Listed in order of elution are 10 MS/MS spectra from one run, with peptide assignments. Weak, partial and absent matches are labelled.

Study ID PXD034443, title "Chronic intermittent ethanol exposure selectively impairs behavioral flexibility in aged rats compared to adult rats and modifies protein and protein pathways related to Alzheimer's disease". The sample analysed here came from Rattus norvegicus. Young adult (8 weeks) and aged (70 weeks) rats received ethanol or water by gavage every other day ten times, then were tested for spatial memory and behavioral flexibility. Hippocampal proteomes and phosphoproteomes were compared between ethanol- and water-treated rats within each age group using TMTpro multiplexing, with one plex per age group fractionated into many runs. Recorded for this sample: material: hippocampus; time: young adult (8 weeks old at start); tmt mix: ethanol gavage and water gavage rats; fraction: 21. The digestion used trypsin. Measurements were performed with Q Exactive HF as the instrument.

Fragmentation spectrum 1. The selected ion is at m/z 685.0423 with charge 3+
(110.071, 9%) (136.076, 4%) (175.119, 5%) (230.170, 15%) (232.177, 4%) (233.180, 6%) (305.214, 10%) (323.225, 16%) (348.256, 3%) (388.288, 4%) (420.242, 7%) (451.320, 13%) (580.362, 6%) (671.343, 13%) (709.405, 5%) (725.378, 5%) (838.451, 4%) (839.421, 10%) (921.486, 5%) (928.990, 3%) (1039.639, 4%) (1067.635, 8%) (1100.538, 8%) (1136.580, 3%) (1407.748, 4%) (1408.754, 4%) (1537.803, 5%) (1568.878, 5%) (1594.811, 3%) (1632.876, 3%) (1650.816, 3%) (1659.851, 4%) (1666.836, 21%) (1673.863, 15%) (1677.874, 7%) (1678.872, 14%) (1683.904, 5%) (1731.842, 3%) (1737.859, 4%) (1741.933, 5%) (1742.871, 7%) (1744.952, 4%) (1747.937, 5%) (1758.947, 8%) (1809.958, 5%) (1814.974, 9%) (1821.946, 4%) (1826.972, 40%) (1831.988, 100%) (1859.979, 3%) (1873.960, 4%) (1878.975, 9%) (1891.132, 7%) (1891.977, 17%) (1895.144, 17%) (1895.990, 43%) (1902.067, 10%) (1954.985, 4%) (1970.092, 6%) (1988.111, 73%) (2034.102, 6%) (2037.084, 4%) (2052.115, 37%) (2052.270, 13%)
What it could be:
- [TMTpro]-DK[TMTpro]SQM[Oxidation]EEEK[TMTpro] via the M+1 peak (0.90)
Modified residues: a TMTpro tag on the N-terminus, a TMTpro tag on K2, oxidation on M5 and a TMTpro tag on K9; Monoisotopic mass: 2051.1027 Da; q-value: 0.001; Residues whose order the peaks leave open: K2-Q4
Matched peaks: 305.21 = intact tag; 420.24 = b1; 451.32 = y1; 580.36 = y2; 709.41 = y3; 838.45 = y4; 921.49 = y5-CH4SO; 1039.64 = a4; 1067.64 = b4; 1136.58 = y7-CH4SO; 1408.75 = b7-CH4SO; 1537.80 = b8-CH4SO; 1568.88 = y8-CH4SO; 1632.88 = y8; 2052.12 = precursor

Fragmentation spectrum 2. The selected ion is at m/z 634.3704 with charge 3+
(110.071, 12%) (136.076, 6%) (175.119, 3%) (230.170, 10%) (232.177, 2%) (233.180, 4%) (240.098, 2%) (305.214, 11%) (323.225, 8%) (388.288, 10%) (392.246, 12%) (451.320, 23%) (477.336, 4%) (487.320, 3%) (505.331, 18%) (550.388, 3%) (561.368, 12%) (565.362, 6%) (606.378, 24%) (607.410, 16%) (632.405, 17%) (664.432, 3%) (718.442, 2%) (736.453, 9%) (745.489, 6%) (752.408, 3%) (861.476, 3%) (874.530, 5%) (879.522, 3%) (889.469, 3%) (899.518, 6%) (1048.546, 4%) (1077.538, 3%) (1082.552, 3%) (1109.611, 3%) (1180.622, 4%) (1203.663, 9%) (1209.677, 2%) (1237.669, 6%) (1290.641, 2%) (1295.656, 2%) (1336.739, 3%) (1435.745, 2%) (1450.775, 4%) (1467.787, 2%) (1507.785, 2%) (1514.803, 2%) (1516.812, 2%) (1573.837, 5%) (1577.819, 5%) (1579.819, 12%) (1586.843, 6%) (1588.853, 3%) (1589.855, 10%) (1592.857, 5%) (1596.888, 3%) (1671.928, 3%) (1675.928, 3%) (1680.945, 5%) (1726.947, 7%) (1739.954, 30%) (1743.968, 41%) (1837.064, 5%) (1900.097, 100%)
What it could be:
- K[TMTpro]QALEQYEGVK[TMTpro] (0.98)
Modified residues: a TMTpro tag on K1 and a TMTpro tag on K11; Monoisotopic mass: 1900.0915 Da; Mass error: -1.1 ppm; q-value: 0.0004; Residues whose order the peaks leave open: K1-Q2
Matched peaks: 136.08 = immonium Y; 305.21 = intact tag; 451.32 = y1; 550.39 = y2; 561.37 = b2; 607.41 = y3; 632.41 = b3; 718.44 = y4-H2O; 736.45 = y4; 745.49 = b4; 874.53 = b5; 899.52 = y5; 1450.78 = b10

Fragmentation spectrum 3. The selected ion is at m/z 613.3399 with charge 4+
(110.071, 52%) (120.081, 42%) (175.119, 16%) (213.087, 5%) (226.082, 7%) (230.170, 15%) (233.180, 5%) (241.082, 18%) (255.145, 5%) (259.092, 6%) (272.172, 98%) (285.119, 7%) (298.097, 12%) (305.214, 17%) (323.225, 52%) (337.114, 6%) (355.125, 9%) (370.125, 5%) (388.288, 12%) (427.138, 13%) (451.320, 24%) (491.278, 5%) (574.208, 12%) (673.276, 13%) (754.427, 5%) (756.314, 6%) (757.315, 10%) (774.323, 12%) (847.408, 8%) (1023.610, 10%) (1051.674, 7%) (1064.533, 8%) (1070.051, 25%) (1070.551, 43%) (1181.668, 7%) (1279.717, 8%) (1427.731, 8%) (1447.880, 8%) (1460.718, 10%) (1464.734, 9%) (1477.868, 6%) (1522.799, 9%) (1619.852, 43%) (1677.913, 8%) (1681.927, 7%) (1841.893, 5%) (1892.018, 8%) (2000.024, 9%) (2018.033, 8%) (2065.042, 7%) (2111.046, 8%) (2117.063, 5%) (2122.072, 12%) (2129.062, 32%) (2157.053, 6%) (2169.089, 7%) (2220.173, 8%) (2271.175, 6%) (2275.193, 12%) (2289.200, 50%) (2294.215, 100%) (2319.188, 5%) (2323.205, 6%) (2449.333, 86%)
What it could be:
- [TMTpro]-ADK[TMTpro]EEMN[Deamidated]RLSTDK[TMTpro] (0.50)
Matched peaks: 305.21 = intact tag; 451.32 = y1; 491.28 = b2; 754.43 = y4; 1023.61 = y6; 1181.67 = b5; 1427.73 = b7; 2000.02 = b12

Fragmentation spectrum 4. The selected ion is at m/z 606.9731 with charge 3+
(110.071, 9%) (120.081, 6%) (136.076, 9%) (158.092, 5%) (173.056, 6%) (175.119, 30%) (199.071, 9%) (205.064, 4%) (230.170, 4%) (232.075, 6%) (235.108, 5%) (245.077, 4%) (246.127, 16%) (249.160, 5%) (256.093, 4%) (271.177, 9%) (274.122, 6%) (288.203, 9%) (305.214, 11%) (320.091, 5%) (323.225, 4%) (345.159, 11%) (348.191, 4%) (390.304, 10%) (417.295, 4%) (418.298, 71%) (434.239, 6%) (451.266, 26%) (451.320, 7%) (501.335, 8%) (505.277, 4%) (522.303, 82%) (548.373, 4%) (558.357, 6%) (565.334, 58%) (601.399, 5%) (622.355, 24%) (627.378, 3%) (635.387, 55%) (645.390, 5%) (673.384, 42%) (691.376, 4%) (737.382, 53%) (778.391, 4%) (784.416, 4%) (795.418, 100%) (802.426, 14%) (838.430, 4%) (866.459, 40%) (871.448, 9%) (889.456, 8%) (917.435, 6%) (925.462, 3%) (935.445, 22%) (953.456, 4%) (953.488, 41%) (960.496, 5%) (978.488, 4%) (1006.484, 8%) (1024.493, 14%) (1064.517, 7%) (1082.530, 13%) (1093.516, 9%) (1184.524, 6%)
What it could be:
- [TMTpro]-LM[Oxidation]GDESAC[Carbamidomethyl]IAYIR (0.99)
Modified residues: a TMTpro tag on the N-terminus, oxidation on M2 and carbamidomethylation on C8; Monoisotopic mass: 1817.8976 Da; Mass error: -0.1 ppm; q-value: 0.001; Residues whose order the peaks leave open: none
Matched peaks: 136.08 = immonium Y; 158.09 = y1-NH3; 173.06 = internal-GD; 175.12 = y1; 205.06 = internal-M[Oxidation]G; 232.08 = internal-AC[Carbamidomethyl]; 235.11 = internal-AY; 245.08 = internal-DE; 246.13 = internal-C[Carbamidomethyl]I-CO; 271.18 = y2-NH3; 274.12 = internal-C[Carbamidomethyl]I; 288.20 = y2; 305.21 = intact tag; 320.09 = internal-M[Oxidation]GD; 345.16 = internal-AC[Carbamidomethyl]I; 348.19 = internal-IAY; 390.30 = a1; 418.30 = b1; 434.24 = y3-NH3; 451.27 = y3; 501.34 = b2-CH4SO; 505.28 = y4-NH3; 522.30 = y4; 558.36 = b3-CH4SO; 565.33 = b2; 622.36 = b3; 635.39 = y5; 673.38 = b4-CH4SO; 737.38 = b4; 778.39 = y6-NH3; 795.42 = y6; 802.43 = b5-CH4SO; 866.46 = y7; 889.46 = b6-CH4SO; 925.46 = a6; 935.45 = b6-H2O; 953.46 = b6; 953.49 = y8; 960.50 = b7-CH4SO; 1006.48 = b7-H2O; 1024.49 = b7; 1064.52 = y9-H2O; 1082.53 = y9; 1184.52 = b8

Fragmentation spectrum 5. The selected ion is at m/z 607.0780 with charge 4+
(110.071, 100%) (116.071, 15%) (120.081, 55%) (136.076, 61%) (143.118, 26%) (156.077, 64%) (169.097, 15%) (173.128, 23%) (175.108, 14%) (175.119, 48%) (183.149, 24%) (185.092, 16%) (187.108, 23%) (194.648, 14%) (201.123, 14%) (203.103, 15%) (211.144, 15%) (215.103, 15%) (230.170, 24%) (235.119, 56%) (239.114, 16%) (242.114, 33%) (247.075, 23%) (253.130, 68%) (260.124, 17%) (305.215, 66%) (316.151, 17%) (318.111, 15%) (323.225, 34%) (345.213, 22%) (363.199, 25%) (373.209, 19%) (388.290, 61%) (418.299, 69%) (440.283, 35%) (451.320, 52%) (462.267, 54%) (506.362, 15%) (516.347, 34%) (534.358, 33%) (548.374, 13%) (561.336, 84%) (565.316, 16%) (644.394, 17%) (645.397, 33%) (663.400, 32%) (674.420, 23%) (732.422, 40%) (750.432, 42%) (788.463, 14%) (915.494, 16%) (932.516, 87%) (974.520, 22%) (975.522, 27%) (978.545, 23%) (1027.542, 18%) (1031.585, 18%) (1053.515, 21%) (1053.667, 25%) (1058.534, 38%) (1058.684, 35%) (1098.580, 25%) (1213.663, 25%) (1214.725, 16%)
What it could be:
- K[TMTpro]TESIDVMDAVGSNIVVSTR (0.99)
Modified residues: a TMTpro tag on K1; Monoisotopic mass: 2424.2855 Da; Mass error: -1.1 ppm; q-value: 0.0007; Residues whose order the peaks leave open: K1-T2, I5-D6, V7-A10, G12-S13, S18-T19
Matched peaks: 175.12 = y1; 305.22 = intact tag; 316.15 = internal-SID; 318.11 = internal-MDA; 363.20 = y3; 462.27 = y4; 506.36 = a2; 516.35 = b2-H2O; 534.36 = b2; 561.34 = y5; 663.40 = b3; 674.42 = y6; 732.42 = b4-H2O; 750.43 = b4; 788.46 = y7; 915.49 = y9-NH3; 932.52 = y9; 978.55 = b6; 1031.59 = y10

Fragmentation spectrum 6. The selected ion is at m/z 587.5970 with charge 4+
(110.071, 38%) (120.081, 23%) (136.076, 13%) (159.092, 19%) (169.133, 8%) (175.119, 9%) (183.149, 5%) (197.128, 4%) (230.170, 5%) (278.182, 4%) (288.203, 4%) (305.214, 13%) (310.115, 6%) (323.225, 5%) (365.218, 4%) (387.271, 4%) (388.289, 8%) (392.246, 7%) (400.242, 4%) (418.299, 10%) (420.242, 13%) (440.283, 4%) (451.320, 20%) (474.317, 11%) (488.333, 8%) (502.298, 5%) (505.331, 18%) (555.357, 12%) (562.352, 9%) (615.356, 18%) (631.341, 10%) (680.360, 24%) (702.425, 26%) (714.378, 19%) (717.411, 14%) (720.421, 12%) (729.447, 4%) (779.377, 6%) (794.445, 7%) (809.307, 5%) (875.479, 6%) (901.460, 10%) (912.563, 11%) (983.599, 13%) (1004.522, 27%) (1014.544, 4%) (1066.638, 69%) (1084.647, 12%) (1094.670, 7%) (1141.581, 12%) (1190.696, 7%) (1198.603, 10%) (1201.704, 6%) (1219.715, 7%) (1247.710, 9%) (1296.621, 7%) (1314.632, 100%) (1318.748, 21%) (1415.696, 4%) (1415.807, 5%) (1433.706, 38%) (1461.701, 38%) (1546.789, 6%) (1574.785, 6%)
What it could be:
- [TMTpro]-IHFPLATYAPVIS[Dehydrated]AEK[TMTpro] (0.50)
- [TMTpro]-IHFPLATYAPVISAE[Dehydrated]K[TMTpro] (0.40)
Same sequence; the site is what is uncertain.
Matched peaks, assuming the first: 110.07 = immonium H; 120.08 = immonium F; 136.08 = immonium Y; 278.18 = b2++; 305.21 = intact tag; 400.24 = b4++; 418.30 = b1; 451.32 = y1; 555.36 = b2; 562.35 = y2-H2O; 615.36 = b8-H2O++; 702.43 = b3; 720.42 = y4; 912.56 = b5; 983.60 = b6; 1066.64 = b7-H2O; 1084.65 = b7; 1219.72 = a8; 1247.71 = b8; 1318.75 = b9; 1415.81 = b10

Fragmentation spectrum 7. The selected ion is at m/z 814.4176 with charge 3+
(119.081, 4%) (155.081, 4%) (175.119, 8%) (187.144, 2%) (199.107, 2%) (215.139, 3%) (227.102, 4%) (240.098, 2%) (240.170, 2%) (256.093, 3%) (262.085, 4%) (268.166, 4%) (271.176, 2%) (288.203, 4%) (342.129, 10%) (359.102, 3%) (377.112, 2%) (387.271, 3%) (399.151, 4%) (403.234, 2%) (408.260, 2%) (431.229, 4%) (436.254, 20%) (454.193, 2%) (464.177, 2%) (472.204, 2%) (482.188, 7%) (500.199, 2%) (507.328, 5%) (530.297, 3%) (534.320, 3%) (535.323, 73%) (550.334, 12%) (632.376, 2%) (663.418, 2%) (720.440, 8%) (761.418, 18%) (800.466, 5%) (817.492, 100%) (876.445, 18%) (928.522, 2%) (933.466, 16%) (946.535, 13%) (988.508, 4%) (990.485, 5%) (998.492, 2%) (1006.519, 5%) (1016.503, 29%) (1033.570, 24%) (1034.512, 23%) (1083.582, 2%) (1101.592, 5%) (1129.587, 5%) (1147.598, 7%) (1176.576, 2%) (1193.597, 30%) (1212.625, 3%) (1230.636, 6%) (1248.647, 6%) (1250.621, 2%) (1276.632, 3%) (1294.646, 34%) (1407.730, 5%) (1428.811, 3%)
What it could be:
- [TMTpro]-MVPEDGTLTC[Carbamidomethyl]SEPGIYVLR (0.99)
Modified residues: a TMTpro tag on the N-terminus and carbamidomethylation on C10; Monoisotopic mass: 2440.2303 Da; Mass error: +0.3 ppm; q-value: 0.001; Residues whose order the peaks leave open: none
Matched peaks: 155.08 = internal-PG; 175.12 = y1; 187.14 = internal-TL-CO; 199.11 = internal-PE-CO; 215.14 = internal-TL; 227.10 = internal-PE; 262.09 = internal-TC[Carbamidomethyl]; 268.17 = internal-PGI; 271.18 = y2-NH3; 288.20 = y2; 342.13 = internal-PED; 359.10 = internal-C[Carbamidomethyl]SE-H2O; 377.11 = internal-C[Carbamidomethyl]SE; 387.27 = y3; 399.15 = internal-PEDG; 408.26 = a1; 431.23 = internal-PGIY; 436.25 = b1; 500.20 = internal-PEDGT; 507.33 = a2; 530.30 = internal-PGIYV; 535.32 = b2; 550.33 = y4; 632.38 = b3; 663.42 = y5; 720.44 = y6; 761.42 = b4; 800.47 = y7-NH3; 817.49 = y7; 876.45 = b5; 928.52 = y8-H2O; 933.47 = b6; 946.54 = y8; 1006.52 = a7; 1016.50 = b7-H2O; 1033.57 = y9; 1034.51 = b7; 1129.59 = b8-H2O; 1147.60 = b8; 1176.58 = y10-NH3; 1193.60 = y10; 1230.64 = b9-H2O; 1248.65 = b9; 1276.63 = y11-H2O; 1294.65 = y11; 1407.73 = y12

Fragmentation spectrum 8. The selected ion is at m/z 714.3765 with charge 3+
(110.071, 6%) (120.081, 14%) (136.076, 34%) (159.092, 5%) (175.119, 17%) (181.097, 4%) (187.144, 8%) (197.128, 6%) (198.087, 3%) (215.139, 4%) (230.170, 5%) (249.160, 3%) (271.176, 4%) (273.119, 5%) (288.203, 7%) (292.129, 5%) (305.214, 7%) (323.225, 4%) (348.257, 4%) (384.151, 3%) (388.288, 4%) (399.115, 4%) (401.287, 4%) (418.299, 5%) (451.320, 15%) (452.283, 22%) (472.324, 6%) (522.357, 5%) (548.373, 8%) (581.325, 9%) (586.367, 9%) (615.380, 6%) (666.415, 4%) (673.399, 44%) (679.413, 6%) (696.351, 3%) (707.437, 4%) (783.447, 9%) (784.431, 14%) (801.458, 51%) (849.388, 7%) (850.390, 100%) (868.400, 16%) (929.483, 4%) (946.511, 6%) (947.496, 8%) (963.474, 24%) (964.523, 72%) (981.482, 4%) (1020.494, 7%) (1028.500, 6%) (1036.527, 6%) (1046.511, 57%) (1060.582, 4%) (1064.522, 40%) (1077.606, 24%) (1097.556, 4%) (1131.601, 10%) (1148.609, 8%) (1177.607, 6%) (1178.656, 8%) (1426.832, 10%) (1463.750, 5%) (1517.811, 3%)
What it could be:
- [TMTpro]-FEDGD[Dehydrated]LTLYQSNAILR (0.80)
Matched peaks: 120.08 = immonium F; 136.08 = immonium Y; 175.12 = y1; 187.14 = internal-LT-CO; 197.13 = internal-LT-H2O; 215.14 = internal-LT; 271.18 = y2-NH3; 273.12 = internal-SNA; 288.20 = y2; 292.13 = internal-YQ; 305.21 = intact tag; 399.12 = internal-EDGD[Dehydrated]; 401.29 = y3; 452.28 = b1; 472.32 = y4; 581.33 = b2; 586.37 = y5; 673.40 = y6; 696.35 = b3; 783.45 = y7-H2O; 784.43 = y7-NH3; 801.46 = y7; 850.39 = b5; 946.51 = y8-H2O; 947.50 = y8-NH3; 963.47 = b6; 964.52 = y8; 1036.53 = a7; 1046.51 = b7-H2O; 1060.58 = y9-NH3; 1064.52 = b7; 1077.61 = y9; 1177.61 = b8; 1178.66 = y10

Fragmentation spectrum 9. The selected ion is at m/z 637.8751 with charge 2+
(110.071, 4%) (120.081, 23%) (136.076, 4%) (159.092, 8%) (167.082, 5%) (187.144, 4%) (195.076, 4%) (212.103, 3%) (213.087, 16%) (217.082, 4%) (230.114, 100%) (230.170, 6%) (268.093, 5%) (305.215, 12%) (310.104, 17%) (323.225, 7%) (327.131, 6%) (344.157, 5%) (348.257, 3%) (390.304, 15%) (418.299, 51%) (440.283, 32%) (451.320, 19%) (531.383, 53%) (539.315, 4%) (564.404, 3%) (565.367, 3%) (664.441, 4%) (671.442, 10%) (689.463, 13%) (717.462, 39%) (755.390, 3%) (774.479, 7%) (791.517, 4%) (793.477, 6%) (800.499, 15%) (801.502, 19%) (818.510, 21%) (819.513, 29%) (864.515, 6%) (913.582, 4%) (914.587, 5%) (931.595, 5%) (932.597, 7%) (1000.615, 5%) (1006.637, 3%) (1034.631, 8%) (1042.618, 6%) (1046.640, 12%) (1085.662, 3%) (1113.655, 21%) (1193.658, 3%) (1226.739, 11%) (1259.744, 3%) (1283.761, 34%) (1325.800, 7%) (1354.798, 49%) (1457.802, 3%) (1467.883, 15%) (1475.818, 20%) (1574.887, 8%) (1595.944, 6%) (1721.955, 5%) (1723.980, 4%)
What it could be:
- [TMTpro]-ILWTLNPN (0.99)
Modified residues: a TMTpro tag on the N-terminus; Monoisotopic mass: 1273.7355 Da; Mass error: +0.1 ppm; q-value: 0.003; Residues whose order the peaks leave open: P7-N8
Matched peaks: 159.09 = immonium W; 212.10 = y2-H2O; 213.09 = y2-NH3; 230.11 = y2; 305.22 = intact tag; 327.13 = y3-NH3; 344.16 = y3; 390.30 = a1; 418.30 = b1; 531.38 = b2; 689.46 = a3; 717.46 = b3; 800.50 = b4-H2O; 818.51 = b4; 913.58 = b5-H2O; 931.60 = b5

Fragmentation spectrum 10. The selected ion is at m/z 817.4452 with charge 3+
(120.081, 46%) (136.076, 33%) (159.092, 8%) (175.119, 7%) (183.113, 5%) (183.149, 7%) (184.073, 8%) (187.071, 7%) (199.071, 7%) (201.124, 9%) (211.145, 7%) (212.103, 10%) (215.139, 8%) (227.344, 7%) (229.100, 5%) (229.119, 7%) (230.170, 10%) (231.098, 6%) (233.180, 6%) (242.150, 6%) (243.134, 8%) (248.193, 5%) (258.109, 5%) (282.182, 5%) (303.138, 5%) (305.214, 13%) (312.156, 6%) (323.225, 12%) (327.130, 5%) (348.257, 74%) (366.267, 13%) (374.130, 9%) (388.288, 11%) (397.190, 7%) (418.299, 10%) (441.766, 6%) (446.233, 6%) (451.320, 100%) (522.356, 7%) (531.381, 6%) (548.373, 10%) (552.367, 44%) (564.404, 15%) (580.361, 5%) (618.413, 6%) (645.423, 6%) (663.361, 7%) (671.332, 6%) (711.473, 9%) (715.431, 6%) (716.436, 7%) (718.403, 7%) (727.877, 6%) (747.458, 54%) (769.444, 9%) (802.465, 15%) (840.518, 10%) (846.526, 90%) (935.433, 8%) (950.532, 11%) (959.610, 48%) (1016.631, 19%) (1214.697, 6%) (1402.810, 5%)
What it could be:
- [TMTpro]-LISEVIGESLGIPM[Oxidation]SVLMGAN (0.50)
- [TMTpro]-LISEVIGESLGIPMSVLM[Oxidation]GAN (0.35)
Same sequence; the site is what is uncertain.
Matched peaks, assuming the first: 187.07 = y2-NH3; 305.21 = intact tag; 418.30 = b1; 531.38 = b2; 618.41 = b3; 747.46 = b4; 846.53 = b5; 935.43 = y9; 959.61 = b6; 1016.63 = b7; 1214.70 = b9-H2O; 1402.81 = b11